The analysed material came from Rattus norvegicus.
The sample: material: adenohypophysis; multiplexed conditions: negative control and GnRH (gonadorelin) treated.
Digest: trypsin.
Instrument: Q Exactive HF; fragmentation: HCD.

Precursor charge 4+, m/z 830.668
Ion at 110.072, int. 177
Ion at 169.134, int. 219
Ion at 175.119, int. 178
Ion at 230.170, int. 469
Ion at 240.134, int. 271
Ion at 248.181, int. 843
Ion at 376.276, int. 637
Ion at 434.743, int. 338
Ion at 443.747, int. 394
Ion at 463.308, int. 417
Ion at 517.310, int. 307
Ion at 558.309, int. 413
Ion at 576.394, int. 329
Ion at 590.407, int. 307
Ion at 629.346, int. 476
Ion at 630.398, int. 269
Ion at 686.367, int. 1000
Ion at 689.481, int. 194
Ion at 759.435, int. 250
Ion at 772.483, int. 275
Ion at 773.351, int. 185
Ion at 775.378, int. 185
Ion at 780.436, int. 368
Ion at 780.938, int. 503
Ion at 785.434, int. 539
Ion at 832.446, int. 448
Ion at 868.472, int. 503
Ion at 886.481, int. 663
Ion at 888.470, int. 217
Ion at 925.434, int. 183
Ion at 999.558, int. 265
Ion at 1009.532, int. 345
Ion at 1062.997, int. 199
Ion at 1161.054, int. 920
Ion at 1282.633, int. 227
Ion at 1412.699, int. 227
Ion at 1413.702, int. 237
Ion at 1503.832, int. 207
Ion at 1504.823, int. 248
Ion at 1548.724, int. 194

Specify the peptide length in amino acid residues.
28 residues.

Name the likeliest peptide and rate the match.
[TMT6plex]-DNVAGVTLPVFEHYHEGTDSYELTGLAR
Conf.: high, 99%

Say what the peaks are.
y1 175.119, y5 517.310, y6 630.398, y7 759.435, y9 1009.532, y12 1282.633, y14 1548.724, y18²⁺ 1062.997, y20²⁺ 1161.054, b3 558.309, b4 629.346, b5 686.367, b6 785.434, b7 886.481, b8 999.558, b7-H2O 868.472, imm. H 110.072, intact tag 230.170

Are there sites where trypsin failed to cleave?
There are none.

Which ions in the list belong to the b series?
b3, b4, b5, b6, b7 and b8.

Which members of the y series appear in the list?
y1, y5, y6, y7, y9, y12, y14, y18 and y20.

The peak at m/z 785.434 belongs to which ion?
At m/z 785.434 the ion is b6, which denotes the first 6 residues (DNVAGV), charge 1+.